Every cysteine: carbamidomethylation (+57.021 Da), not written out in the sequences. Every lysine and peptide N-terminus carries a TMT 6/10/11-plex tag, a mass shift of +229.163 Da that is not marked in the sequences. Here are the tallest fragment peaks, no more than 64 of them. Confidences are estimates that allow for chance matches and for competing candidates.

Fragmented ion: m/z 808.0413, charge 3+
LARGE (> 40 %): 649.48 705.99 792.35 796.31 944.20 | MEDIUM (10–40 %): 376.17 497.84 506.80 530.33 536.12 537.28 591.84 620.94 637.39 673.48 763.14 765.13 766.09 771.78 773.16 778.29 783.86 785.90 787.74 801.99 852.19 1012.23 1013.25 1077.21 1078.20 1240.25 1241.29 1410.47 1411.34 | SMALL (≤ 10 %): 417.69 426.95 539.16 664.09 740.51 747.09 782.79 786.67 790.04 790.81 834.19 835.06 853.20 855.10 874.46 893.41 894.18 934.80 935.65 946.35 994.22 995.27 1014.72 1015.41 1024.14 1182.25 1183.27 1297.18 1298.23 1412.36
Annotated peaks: y1 +K 376.17 | y2 +C 536.12 | y3 +T 637.39 | y4 +Q 765.13 | y5 +S 852.19 | y6 +C 1012.23 | y6^2 506.80 | y8 +GI 1182.25 | y8^2 591.84 | y9^2 +Y 673.48 | y11^2 +SI 773.16 | b7 1077.21 | b8 +Y 1240.25 | b8^2 620.94 | b9^2 +G 649.48 | b10 +I 1410.47 | b10^2 705.99 | b11^2 +C 785.90 | b13^2 +SQ 893.41 | b14^2 +T 944.20 | y5-H2O 834.19 | y6-H2O 994.22 | y9-H2O^2 664.09 | b6-H2O 946.35 | b14-H2O^2 934.80 | b15-H2O^2 1014.72 | p-H2O^3 801.99 | y2 isotope 537.28 | y6 isotope 1013.25 | b7 isotope 1078.20 | y8 isotope 1183.27
First choice: DQDECSIYGICSQTCK, 0.99
Mods: only the fixed ones | Molecular formula: C93[13C]8H162N24[15N]2O36S3 | Calculated monoisotopic mass: 2421.1016 Da | Mass error: +0.2 ppm | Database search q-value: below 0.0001 | Precursor neutral mass: 2421.102 Da

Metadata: The sample is from Mus musculus. The protease here was trypsin. Fragmentation | CID. The fragment scans are low resolution (about ±0.5 m/z).